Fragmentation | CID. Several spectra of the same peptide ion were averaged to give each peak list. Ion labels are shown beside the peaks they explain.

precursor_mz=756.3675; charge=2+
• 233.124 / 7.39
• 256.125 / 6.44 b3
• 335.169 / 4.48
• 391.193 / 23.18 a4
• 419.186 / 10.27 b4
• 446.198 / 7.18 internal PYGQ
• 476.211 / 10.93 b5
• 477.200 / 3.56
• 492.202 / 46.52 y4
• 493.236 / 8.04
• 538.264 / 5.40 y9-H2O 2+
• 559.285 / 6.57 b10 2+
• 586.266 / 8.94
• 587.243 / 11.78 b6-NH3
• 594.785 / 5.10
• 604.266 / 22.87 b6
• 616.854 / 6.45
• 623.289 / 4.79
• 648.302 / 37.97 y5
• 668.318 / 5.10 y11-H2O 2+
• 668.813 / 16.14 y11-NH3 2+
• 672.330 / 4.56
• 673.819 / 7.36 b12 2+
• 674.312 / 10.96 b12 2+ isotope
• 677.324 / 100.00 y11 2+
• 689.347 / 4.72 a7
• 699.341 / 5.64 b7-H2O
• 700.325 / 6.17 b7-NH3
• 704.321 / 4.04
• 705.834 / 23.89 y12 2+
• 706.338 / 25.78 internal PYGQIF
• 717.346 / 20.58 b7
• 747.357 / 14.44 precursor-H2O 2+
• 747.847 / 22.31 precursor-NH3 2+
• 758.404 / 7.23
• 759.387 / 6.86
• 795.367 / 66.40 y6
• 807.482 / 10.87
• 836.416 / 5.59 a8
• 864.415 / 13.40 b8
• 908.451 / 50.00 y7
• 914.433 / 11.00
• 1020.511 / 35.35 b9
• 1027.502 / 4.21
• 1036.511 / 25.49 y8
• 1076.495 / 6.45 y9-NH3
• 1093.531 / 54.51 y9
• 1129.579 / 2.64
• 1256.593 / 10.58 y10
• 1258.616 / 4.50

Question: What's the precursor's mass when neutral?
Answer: Using (m/z − 1.00728) × 2, the mass is 1510.720 Da.

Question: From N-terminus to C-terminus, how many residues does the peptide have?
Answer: It contains 13 residues.

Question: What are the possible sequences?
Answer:
- TGPYGQIFRPDNF, almost certain, 99%

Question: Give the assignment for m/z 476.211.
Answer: The ion observed at m/z 476.211 is b5. It represents the first 5 residues (TGPYG), charge 1+.